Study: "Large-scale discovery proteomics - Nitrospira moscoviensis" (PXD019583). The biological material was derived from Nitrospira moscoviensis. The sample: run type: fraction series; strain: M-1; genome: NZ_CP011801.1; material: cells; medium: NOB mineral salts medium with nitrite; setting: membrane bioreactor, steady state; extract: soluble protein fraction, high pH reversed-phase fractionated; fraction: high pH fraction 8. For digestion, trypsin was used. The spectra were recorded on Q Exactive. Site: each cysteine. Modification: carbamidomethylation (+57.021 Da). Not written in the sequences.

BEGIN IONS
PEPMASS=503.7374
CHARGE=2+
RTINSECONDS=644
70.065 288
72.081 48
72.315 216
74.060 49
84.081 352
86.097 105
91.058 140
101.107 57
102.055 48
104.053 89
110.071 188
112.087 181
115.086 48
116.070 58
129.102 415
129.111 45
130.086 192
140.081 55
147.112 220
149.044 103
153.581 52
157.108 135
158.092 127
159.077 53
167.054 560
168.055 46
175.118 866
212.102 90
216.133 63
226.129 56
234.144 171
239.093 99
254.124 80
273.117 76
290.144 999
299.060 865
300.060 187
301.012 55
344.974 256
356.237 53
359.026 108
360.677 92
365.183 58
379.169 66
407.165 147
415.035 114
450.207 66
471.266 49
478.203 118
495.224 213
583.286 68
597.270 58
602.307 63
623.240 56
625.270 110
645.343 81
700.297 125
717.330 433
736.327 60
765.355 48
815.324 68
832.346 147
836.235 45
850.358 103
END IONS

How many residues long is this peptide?
8 residues.

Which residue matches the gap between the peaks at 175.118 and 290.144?
The gap amounts to 115.026; the matching residue is aspartate (D) at residue mass 115.027.

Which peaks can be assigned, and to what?
* 290.144 = y2
* 175.118 = y1
* 717.330 = b6
* 495.224 = p-NH3^2+
* 112.087 = immonium R-NH3
* 832.346 = b7
* 157.108 = y1-H2O
* 158.092 = y1-NH3
* 700.297 = b6-NH3
* 86.097 = immonium L/I
* 850.358 = y7
* 104.053 = immonium M
* 254.124 = b2-NH3
* 273.117 = y2-NH3
* 815.324 = b7-NH3
* 602.307 = b5
* 736.327 = y6
* 623.240 = y5
* 356.237 = a3
* 471.266 = b4
* 129.111 = a1

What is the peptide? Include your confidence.
RNISMDDR
P(correct): 99%

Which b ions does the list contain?
b4, b5, b6 and b7.

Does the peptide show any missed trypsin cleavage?
n = 1; after R1.